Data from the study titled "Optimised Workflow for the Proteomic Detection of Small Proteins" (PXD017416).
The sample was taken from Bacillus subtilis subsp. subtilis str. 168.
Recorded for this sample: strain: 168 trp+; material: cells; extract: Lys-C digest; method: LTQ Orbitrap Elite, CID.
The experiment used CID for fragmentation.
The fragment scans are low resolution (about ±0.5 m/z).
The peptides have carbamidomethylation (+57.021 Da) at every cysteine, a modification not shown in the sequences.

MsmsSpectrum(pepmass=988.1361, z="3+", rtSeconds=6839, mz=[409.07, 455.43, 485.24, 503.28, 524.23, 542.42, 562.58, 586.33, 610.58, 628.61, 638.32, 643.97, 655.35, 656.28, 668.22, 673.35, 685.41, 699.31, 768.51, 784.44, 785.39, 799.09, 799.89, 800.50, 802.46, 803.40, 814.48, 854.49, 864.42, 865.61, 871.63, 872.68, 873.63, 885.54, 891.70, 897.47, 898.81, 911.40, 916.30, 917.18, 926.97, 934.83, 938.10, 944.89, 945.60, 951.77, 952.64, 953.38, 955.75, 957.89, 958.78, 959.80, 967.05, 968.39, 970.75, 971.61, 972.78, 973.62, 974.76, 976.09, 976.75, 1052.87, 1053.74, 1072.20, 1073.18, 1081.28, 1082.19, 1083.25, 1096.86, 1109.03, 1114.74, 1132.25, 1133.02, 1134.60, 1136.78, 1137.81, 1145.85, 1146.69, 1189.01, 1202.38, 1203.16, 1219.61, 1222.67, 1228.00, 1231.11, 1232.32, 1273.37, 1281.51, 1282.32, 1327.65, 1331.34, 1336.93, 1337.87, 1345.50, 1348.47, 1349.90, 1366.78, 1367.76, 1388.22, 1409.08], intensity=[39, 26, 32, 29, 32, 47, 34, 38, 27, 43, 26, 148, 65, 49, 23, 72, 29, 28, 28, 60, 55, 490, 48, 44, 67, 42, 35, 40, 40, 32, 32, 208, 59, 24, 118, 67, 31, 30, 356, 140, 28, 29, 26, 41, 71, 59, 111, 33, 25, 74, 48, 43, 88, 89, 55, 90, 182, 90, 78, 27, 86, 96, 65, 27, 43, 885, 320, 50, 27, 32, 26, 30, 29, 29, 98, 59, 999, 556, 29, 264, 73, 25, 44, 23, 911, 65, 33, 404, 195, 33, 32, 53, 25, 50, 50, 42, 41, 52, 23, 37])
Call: SGEQTGIEGCLSFPNVYGDVTRADYVK (confidence 0.99)
Calculated monoisotopic mass: 2961.3815 Da; Precursor error: +1.7 ppm; Share of listed intensity explained: 44%; Backbone bonds with an ion: 12 of 26; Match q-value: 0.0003; Species: Bacillus subtilis
Annotated peaks:
1145.85 y20(2+)
1081.28 y19(2+)
799.09 y14(2+)
1281.51 y23(2+)
916.30 y16(2+)
1202.38 y21(2+)
872.68 y15(2+)
972.78 y17(2+)
643.97 y11(2+)
1136.78 y20-H2O(2+)
1052.87 y18(2+)
673.35 b7
802.46 b8
803.40 b8 isotope
524.23 y4
503.28 b5
1219.61 b12